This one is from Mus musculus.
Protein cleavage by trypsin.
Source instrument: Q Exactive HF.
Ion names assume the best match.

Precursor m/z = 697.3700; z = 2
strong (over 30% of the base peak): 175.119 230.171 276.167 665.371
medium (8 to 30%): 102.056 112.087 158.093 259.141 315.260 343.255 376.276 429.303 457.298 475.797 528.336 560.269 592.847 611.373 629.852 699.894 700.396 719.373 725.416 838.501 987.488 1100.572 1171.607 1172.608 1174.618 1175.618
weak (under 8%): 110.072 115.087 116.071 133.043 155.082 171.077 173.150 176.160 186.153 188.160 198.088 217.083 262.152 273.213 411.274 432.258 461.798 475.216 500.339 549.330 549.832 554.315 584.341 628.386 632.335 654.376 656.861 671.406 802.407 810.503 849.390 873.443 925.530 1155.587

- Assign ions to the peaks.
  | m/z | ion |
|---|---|
| 175.12 | y1 |
| 276.17 | y2 |
| 719.37 | y6 |
| 343.26 | b1 |
| 457.30 | b2 |
| 528.34 | b3 |
| 158.09 | y1-NH3 |
| 259.14 | y2-NH3 |
| 475.22 | y4-NH3 |
| 802.41 | y7-CH4SO |
| 873.44 | y8-CH4SO |
| 987.49 | y9-CH4SO |
| 611.37 | b4-CH4SO |
| 725.42 | b5-CH4SO |
| 838.50 | b6-CH4SO |
| 925.53 | b7-CH4SO |
| 1100.57 | b8-H2O |
| 315.26 | a1 |
| 429.30 | a2 |
| 500.34 | a3 |
| 665.37 | precursor-CH4SO^2 |
| 102.06 | immonium E |
| 112.09 | immonium R-NH3 |
| 230.17 | intact tag |

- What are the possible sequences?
  (tmt)-LNAM(ox)NISETR - 0.99

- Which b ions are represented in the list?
  b1, b2 and b3.

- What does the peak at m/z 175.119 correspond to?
  m/z 175.119 is y1: the last residue (R), charge 1+.

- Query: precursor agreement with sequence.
  With a calculated m/z of 697.3690, the error comes to +1.5 ppm.

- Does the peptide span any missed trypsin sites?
  Missed cleavages: none.